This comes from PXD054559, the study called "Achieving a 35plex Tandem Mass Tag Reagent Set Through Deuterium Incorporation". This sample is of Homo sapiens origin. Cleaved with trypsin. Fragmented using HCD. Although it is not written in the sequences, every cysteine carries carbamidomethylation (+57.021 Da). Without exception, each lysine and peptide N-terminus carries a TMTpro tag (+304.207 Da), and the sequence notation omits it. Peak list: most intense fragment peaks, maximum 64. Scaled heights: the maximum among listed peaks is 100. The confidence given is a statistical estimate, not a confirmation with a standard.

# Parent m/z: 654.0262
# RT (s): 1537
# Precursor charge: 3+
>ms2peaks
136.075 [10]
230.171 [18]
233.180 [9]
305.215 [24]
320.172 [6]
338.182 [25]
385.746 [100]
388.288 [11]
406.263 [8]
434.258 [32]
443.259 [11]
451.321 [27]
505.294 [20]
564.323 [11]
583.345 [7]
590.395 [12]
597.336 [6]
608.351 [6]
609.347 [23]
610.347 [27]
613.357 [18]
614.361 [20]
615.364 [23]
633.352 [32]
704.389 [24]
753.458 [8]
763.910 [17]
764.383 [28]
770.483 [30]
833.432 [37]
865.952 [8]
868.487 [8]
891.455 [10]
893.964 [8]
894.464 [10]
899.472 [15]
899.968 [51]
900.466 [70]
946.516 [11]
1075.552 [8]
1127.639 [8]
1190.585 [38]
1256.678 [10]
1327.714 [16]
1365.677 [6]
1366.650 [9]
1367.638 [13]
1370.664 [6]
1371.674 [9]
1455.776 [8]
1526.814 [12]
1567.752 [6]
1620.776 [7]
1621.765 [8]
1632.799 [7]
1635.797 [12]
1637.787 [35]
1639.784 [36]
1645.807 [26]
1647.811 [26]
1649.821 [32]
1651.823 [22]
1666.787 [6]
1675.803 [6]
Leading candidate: EAQAELEDYRK (99%)
Elemental formula: C73[13C]14H140N18[15N]4O28 | Calculated mass: 1959.0559 Da | Precursor mass error: +0.5 ppm | Intensity explained: 44% | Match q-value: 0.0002 | Protein: Ankycorbin (RAI14, Q9P0K7) | Protein positions: 654-664 | Taxon: Homo sapiens | Observed mass: 1959.057 Da | Residues whose order the peaks leave open: Y9-R10
Ions assigned: immonium Y at 136.075 | tag ion at 305.215 | internal-YR at 320.172 | y3^2+ at 385.746 | a1 at 406.263 | b1 at 434.258 | y4^2+ at 443.259 | y1 at 451.321 | b2 at 505.294 | y6^2+ at 564.323 | y2-NH3 at 590.395 | b3 at 633.352 | b4 at 704.389 | y3-NH3 at 753.458 | y10^2+ at 763.910 | y3 at 770.483 | b5 at 833.432 | y4-NH3 at 868.487 | b6 at 946.516 | b7 at 1075.552 | y6 at 1127.639 | b8 at 1190.585 | y7 at 1256.678 | y8 at 1327.714 | y9 at 1455.776 | y10 at 1526.814